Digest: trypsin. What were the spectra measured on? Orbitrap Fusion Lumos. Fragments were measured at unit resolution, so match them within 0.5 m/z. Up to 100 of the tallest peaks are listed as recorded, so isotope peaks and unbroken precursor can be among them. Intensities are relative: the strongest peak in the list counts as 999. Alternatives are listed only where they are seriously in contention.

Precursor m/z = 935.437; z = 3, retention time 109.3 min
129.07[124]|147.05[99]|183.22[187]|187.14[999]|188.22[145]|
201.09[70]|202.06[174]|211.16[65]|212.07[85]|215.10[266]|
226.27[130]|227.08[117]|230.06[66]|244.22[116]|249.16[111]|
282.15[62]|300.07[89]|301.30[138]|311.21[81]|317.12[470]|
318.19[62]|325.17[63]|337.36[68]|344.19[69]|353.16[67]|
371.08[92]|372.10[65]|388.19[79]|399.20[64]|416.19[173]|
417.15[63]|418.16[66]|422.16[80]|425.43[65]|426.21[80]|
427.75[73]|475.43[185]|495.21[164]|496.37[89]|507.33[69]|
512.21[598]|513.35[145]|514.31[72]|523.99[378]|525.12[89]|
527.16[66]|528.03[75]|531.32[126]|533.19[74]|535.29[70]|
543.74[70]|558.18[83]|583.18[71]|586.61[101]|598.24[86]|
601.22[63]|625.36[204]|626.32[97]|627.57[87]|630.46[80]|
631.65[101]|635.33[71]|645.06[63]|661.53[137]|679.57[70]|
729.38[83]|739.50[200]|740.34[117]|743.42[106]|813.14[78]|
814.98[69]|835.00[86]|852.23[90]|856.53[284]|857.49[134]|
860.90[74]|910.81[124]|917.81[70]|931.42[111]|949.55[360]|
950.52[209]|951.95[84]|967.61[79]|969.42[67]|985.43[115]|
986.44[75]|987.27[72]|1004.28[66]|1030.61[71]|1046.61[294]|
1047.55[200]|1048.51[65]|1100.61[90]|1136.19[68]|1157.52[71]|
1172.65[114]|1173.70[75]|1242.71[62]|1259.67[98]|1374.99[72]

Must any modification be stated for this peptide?
Yes, this peptide has phosphorylation on S17.

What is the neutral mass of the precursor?
Applying (m/z − 1.00728) × 3 yields 2803.289 Da.

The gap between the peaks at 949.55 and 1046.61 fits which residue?
The step is 97.06; proline (P) has residue mass 97.05 and matches it.

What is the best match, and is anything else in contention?
* SNDVQTIGNTSNTDSGS[+79.9663]PPLNLPNGPK - 0.90
* SNDVQTIGNTSNTDS[+79.9663]GSPPLNLPNGPK - 0.05
Positional isomers that this scan does not fully resolve.

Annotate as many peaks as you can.
147.05  y1
244.22  y2
301.30  y3
512.21  y5
625.36  y6
739.50  y7
949.55  y9
475.43  y9^2
1046.61  y10
523.99  y10^2
679.57  y13^2
202.06  b2
317.12  b3
416.19  b4
1030.61  b10
129.07  y1-H2O
1172.65  y12-H3PO4
1259.67  y13-H3PO4
630.46  y13-H3PO4^2
300.07  b3-NH3
399.20  b4-NH3
527.16  b5-NH3
388.19  a4
417.15  b4 13C
513.35  y5 13C
626.32  y6 13C
950.52  y9 13C
1047.55  y10 13C
1173.70  y12-H3PO4 13C